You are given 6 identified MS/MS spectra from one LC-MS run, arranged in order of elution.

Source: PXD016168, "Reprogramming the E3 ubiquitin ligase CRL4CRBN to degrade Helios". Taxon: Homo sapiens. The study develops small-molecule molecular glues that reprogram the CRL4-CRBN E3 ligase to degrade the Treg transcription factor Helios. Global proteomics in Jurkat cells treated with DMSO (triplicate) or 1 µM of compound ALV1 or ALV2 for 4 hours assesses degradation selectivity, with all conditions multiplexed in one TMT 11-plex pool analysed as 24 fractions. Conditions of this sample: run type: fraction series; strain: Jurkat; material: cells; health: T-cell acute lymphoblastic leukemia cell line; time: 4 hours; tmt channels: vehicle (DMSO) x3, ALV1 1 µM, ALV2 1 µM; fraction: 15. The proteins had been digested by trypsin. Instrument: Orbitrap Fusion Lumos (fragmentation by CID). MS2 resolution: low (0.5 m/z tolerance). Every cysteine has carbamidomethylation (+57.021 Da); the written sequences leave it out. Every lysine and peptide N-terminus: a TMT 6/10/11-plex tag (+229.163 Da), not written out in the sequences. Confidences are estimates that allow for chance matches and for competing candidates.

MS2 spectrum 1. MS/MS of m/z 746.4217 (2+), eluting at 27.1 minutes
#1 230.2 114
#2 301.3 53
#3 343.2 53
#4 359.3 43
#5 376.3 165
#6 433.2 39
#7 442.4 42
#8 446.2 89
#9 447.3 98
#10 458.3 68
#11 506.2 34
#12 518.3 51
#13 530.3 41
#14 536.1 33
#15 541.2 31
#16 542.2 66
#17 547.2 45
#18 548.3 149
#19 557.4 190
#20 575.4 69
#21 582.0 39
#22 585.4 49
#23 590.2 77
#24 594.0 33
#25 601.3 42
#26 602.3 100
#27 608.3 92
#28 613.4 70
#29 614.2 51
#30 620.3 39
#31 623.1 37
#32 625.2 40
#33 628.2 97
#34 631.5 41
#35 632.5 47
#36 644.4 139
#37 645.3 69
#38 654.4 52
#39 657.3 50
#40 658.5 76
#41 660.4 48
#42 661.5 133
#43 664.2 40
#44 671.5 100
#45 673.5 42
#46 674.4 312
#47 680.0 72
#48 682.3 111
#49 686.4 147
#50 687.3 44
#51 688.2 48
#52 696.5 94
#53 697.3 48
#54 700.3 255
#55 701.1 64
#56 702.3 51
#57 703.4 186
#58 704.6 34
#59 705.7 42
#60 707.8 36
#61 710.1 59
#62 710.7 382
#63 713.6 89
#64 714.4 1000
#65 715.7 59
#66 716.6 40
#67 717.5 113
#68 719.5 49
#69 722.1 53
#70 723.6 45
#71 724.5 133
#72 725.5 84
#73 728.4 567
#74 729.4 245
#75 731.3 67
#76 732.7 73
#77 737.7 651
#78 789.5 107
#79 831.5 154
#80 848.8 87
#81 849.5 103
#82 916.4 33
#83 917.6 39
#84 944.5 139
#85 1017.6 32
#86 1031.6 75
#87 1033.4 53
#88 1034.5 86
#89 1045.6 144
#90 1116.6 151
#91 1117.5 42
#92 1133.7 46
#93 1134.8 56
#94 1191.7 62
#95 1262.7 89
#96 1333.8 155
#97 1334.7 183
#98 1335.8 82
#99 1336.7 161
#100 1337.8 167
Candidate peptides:
1. ACNQQLTAK (0.99)
Formula: C57[13C]8H112N16[15N]2O19S; Monoisotopic mass: 1490.8281 Da; From protein: Separin (ESPL1, Q14674); Protein positions: 56-64
Peaks accounted for:
- b1, 301.3
- y1-NH3, 359.3
- y1, 376.3
- a2, 433.2
- y2, 447.3
- y3-H2O, 530.3
- a3, 547.2
- y3, 548.3
- b3-H2O, 557.4
- b3, 575.4
- y4-NH3, 644.4
- y4-NH3 isotope, 645.3
- y4, 661.5
- b4-NH3, 686.4
- b4-NH3 isotope, 687.3
- b4, 703.4
- parent-H2O 2+, 737.7
- y5, 789.5
- b5, 831.5
- y6, 917.6
- b6, 944.5
- a7, 1017.6
- y7, 1031.6
- b7, 1045.6
- b8, 1116.6
- b8 isotope, 1117.5
- y8, 1191.7

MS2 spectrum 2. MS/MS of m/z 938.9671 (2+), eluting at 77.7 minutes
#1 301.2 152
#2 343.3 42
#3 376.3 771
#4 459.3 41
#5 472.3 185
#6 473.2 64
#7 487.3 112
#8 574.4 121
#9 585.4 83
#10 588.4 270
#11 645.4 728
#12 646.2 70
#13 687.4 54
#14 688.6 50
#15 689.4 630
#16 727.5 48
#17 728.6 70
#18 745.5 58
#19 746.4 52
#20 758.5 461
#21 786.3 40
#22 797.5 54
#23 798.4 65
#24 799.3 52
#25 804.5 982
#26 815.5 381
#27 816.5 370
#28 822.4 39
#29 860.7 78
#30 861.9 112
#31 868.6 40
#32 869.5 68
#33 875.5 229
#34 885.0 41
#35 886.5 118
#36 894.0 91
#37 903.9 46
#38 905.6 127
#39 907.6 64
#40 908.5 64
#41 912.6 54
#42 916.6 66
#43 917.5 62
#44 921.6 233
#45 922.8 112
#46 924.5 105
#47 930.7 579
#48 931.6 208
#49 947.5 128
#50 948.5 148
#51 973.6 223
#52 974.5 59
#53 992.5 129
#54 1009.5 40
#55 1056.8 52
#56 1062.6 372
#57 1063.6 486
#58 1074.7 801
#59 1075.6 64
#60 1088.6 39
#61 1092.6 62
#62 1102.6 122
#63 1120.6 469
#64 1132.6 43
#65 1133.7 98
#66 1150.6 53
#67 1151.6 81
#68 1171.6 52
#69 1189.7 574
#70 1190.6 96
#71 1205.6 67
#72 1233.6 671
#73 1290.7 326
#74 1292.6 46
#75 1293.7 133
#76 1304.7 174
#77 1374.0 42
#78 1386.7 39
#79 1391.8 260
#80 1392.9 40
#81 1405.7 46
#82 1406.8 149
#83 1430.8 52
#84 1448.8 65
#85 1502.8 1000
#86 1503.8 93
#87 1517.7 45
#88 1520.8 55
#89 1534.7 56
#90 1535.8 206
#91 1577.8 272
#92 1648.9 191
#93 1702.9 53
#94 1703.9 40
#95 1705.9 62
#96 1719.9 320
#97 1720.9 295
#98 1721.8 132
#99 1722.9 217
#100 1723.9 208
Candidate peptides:
1. LELCSDDQGSLSPAR (0.90)
Formula: C74[13C]4H130N21[15N]O29S; Monoisotopic mass: 1875.9199 Da; From protein: Nuclear factor of activated T-cells, cytoplasmic 3 (NFATC3, Q12968); Protein positions: 355-369
Peaks accounted for:
- b2, 472.3
- b2 isotope, 473.2
- b3, 585.4
- y7, 687.4
- b4-H2O, 727.5
- b4, 745.5
- y8-H2O, 797.5
- y8-NH3, 798.4
- a5, 804.5
- y8, 815.5
- y9-H2O, 912.6
- b6, 947.5
- b7, 1062.6
- y11, 1132.6
- y12, 1292.6
- y13, 1405.7
- b11-NH3, 1430.8
- b14, 1702.9
- b14 isotope, 1703.9

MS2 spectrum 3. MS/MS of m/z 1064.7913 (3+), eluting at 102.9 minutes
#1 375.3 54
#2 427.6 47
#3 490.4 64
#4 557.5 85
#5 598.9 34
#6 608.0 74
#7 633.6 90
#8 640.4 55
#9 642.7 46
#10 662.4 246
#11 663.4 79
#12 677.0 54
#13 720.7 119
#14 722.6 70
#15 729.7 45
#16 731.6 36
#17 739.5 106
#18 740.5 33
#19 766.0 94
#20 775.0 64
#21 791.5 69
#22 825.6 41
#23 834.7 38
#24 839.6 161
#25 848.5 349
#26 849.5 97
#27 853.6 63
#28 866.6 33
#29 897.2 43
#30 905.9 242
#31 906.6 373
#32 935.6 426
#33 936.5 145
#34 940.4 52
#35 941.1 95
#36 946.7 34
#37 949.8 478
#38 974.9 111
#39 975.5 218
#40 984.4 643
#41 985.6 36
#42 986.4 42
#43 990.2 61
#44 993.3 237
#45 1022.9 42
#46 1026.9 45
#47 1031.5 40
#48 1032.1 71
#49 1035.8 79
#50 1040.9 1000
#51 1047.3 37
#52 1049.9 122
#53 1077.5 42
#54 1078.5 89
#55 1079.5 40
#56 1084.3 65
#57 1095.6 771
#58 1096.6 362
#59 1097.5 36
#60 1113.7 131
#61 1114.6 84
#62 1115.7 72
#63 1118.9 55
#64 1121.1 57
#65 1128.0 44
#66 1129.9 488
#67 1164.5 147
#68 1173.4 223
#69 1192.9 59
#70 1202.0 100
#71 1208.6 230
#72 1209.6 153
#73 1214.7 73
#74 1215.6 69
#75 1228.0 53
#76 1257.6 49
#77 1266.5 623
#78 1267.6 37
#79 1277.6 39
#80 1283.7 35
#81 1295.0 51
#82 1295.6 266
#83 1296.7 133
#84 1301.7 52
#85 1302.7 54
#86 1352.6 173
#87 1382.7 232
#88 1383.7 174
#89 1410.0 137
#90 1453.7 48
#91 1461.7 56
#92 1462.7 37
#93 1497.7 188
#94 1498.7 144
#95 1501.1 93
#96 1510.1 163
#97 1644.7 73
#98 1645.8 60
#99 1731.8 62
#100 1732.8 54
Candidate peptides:
1. HCLVNMETSCSFDSSICSGEGDDSLR (0.99)
Formula: C124[13C]4H203N36[15N]O50S4; Monoisotopic mass: 3191.3467 Da; From protein: Wings apart-like protein homolog (WAPL, Q7Z5K2); Protein positions: 1000-1025
Peaks accounted for:
- y3, 375.3
- y4, 490.4
- b7 2+, 557.5
- b8 2+, 608.0
- b3, 640.4
- y6, 662.4
- y6 isotope, 663.4
- b4, 739.5
- b4 isotope, 740.5
- b11 2+, 775.0
- y7, 791.5
- y8, 848.5
- y8 isotope, 849.5
- b5, 853.6
- y16 2+, 866.6
- b13 2+, 905.9
- y9, 935.6
- y9 isotope, 936.5
- b14 2+, 949.8
- y18 2+, 990.2
- b15 2+, 993.3
- y19 2+, 1040.9
- b16 2+, 1049.9
- y10-H2O, 1077.5
- y10-NH3, 1078.5
- y10-NH3 isotope, 1079.5
- y10, 1095.6
- y10 isotope, 1096.6
- b7, 1113.7
- b7 isotope, 1114.6
- b17 2+, 1129.9
- b18 2+, 1173.4
- b19 2+, 1202.0
- y11, 1208.6
- y11 isotope, 1209.6
- b8, 1214.7
- b8 isotope, 1215.6
- b20 2+, 1266.5
- b9-H2O, 1283.7
- y12, 1295.6
- y12 isotope, 1296.7
- b9, 1301.7
- y13, 1382.7
- y13 isotope, 1383.7
- b23 2+, 1410.0
- b10, 1461.7
- b10 isotope, 1462.7
- y14, 1497.7
- y14 isotope, 1498.7
- b25 2+, 1510.1
- y15, 1644.7
- y15 isotope, 1645.8
- y16, 1731.8
- y16 isotope, 1732.8

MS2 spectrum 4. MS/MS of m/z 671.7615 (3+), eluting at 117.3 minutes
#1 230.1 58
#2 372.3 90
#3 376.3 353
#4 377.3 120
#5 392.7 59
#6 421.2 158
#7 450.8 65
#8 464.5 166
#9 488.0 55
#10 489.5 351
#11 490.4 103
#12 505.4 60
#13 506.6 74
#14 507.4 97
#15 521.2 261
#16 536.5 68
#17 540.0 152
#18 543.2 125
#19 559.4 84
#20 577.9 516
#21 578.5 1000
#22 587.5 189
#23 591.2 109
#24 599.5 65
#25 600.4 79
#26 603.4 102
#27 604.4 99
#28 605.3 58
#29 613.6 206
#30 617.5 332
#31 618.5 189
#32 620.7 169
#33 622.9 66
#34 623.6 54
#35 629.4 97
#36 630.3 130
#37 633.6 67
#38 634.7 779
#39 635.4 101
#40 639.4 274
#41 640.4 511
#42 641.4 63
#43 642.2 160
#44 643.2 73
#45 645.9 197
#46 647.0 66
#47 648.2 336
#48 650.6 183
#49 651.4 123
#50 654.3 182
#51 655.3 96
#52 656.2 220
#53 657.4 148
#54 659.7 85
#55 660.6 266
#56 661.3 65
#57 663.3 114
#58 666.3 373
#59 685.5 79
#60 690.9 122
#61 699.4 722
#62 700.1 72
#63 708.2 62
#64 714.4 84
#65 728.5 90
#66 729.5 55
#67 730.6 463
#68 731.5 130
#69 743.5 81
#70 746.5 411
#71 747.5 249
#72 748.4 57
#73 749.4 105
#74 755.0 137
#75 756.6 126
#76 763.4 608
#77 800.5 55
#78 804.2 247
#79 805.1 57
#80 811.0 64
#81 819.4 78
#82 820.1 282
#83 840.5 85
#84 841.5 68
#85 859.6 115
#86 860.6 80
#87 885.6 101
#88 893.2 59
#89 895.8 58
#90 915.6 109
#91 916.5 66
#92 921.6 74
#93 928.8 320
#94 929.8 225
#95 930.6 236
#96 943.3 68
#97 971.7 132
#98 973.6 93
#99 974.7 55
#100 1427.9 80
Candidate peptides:
1. KPVGSLNIEQLK (0.99)
Formula: C83[13C]12H164N19[15N]3O24; Monoisotopic mass: 2012.2602 Da; From protein: Cytoskeleton-associated protein 2-like (CKAP2L, Q8IYA6); Protein positions: 137-148
Peaks accounted for:
- y1, 376.3
- y1 isotope, 377.3
- b5 2+, 464.5
- y2, 489.5
- y2 isotope, 490.4
- b6 2+, 521.2
- a1, 559.4
- b7 2+, 577.9
- b1 or y8 2+, 587.5
- y3-H2O, 599.5
- y3-NH3, 600.4
- y3, 617.5
- b8 2+, 634.7
- b9 2+, 699.4
- y4-H2O, 728.5
- y4, 746.5
- y4 isotope, 747.5
- b10 2+, 763.4
- b11 2+, 819.4
- b4, 840.5
- y5, 859.6
- y5 isotope, 860.6
- y6, 973.6
- y6 isotope, 974.7

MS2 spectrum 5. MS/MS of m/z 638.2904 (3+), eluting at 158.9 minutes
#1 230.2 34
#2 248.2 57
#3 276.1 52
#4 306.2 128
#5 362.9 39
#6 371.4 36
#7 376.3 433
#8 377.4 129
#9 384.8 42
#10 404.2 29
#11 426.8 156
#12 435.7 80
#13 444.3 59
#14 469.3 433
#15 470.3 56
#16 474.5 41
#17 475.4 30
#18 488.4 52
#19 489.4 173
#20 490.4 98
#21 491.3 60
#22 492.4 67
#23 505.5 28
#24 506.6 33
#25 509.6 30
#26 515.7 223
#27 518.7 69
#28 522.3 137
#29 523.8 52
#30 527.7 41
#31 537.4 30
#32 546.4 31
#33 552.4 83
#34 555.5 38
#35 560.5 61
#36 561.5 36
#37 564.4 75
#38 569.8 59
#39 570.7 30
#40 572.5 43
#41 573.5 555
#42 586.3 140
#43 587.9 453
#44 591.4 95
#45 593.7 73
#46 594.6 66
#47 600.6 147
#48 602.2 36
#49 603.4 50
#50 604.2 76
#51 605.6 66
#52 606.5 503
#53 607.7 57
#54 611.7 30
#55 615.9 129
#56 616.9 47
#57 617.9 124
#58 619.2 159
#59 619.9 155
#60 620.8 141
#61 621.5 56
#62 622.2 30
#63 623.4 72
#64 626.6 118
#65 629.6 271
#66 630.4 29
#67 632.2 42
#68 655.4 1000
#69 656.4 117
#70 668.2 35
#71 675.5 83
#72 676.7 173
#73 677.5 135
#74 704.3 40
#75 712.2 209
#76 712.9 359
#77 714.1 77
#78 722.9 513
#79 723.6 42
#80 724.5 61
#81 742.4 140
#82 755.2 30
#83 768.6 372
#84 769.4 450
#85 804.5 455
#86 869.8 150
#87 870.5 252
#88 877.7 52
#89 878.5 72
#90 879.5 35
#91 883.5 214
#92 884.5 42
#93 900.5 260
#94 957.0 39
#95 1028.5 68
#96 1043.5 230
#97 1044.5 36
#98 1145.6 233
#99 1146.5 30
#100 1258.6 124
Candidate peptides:
1. FDYSQCDIWYMR (0.99)
Formula: C84[13C]4H122N19[15N]O24S2; Monoisotopic mass: 1911.8487 Da; From protein: Polycomb protein EED (EED, O75530); Protein positions: 356-367
Peaks accounted for:
- y2, 306.2
- y5 2+, 384.8
- y3, 469.3
- y3 isotope, 470.3
- b2, 492.4
- b6 2+, 515.7
- y7 2+, 522.3
- b7 2+, 573.5
- y8 2+, 586.3
- y9 2+ or b8 2+, 629.6
- y4 or b3, 655.4
- b9 2+, 722.9
- b4-H2O, 724.5
- b4, 742.4
- y5 or y11 2+, 768.6
- b10 2+, 804.5
- b11 2+, 869.8
- b5, 870.5
- y6, 883.5
- y6 isotope, 884.5
- y7, 1043.5
- y7 isotope, 1044.5
- b7, 1145.6
- b7 isotope, 1146.5
- y9 or b8, 1258.6

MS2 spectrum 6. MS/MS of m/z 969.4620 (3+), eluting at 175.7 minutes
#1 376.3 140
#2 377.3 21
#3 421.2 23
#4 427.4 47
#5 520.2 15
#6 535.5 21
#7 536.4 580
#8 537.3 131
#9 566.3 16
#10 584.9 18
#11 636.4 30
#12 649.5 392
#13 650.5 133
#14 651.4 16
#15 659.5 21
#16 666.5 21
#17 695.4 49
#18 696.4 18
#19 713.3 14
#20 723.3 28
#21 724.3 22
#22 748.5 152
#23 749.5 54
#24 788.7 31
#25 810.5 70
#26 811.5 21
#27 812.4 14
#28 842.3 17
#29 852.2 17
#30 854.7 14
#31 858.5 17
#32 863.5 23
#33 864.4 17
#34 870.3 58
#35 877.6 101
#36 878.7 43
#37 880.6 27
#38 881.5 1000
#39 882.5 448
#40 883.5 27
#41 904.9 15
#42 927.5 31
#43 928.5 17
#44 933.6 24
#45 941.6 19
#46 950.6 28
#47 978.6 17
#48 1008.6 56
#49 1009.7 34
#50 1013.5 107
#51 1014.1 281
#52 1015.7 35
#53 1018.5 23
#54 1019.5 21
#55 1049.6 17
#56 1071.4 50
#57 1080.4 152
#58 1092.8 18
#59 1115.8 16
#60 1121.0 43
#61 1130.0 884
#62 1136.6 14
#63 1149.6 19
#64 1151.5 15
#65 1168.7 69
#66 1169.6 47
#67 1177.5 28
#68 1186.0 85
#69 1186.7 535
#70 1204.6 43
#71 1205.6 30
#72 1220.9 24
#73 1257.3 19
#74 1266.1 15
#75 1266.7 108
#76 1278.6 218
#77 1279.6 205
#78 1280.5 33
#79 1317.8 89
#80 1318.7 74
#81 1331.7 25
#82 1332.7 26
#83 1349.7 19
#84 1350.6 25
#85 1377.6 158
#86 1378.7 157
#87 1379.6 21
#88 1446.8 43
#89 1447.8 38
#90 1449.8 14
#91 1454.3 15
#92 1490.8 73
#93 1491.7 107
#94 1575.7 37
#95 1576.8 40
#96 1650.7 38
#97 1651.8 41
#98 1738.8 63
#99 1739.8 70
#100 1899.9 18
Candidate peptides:
1. GYGESSAPPEIEEYCMEVLCK (0.99)
Formula: C120[13C]8H198N26[15N]2O42S3; Monoisotopic mass: 2905.3590 Da; From protein: Bifunctional epoxide hydrolase 2 (EPHX2, P34913); Protein positions: 295-315
Peaks accounted for:
- y1, 376.3
- y1 isotope, 377.3
- y2, 536.4
- y2 isotope, 537.3
- b4, 636.4
- y3, 649.5
- y3 isotope, 650.5
- b11 2+, 659.5
- y8 2+, 666.5
- a5, 695.4
- b5, 723.3
- y4, 748.5
- y4 isotope, 749.5
- b6, 810.5
- b6 isotope, 811.5
- b7-H2O, 863.5
- y5, 877.6
- y5 isotope, 878.7
- b7, 881.5
- b7 isotope, 882.5
- y6, 1008.6
- y6 isotope, 1009.7
- y14 2+, 1013.5
- b16 2+, 1015.7
- b17 2+, 1080.4
- b18 2+, 1130.0
- y7, 1168.7
- y7 isotope, 1169.6
- b19 2+, 1186.0
- b10, 1204.6
- b10 isotope, 1205.6
- b11, 1317.8
- b11 isotope, 1318.7
- y8, 1331.7
- y8 isotope, 1332.7
- b12, 1446.8
- b12 isotope, 1447.8
- b13, 1575.7
- b13 isotope, 1576.8
- b14, 1738.8
- b14 isotope, 1739.8